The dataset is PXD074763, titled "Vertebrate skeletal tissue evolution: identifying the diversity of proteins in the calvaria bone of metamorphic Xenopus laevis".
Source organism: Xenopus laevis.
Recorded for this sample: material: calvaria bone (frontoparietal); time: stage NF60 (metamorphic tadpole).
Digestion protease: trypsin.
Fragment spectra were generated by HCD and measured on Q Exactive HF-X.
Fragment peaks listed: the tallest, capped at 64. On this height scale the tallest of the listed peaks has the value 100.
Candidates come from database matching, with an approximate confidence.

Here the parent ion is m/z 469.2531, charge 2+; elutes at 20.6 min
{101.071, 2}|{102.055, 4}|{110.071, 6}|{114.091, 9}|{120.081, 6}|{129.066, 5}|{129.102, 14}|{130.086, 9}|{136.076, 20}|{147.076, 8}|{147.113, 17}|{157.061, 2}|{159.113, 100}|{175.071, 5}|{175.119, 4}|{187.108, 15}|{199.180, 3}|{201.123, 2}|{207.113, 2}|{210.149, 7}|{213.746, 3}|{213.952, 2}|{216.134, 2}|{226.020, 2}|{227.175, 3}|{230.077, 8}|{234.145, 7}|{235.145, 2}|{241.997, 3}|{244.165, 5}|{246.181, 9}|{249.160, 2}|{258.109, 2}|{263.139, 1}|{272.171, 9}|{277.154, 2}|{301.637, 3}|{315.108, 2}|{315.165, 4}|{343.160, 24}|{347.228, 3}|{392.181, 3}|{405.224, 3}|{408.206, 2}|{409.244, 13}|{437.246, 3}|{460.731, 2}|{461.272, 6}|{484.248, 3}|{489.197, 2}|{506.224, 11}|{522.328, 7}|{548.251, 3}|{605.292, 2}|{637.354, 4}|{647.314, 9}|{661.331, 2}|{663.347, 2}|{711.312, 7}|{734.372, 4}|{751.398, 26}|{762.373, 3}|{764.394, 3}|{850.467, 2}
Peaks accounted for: y1 +K 147.113; y2 +V 246.181; y3 +Y 409.244; y4 +I 522.328; y5 +D 637.354; y6 +N 751.398; y7 +V 850.467; b2 +SV 187.108; y1-H2O 129.102; y1-NH3 130.086; y6-NH3 734.372; a2 159.113; internal ND 230.077; internal YV-CO 235.145; internal IY-CO 249.160; internal YV 263.139; internal IY 277.154; internal NDI 343.160; internal DIY 392.181; internal NDIY 506.224; imm Y 136.076
Ranked matches:
* SVNDIYVK, 0.99
PTMs: none
Chemical formula: C42H68N10O14
Monoisotopic mass: 936.4916 Da
Precursor error: +0.0 ppm
Matched intensity: 65%
Residues whose order the peaks leave open: none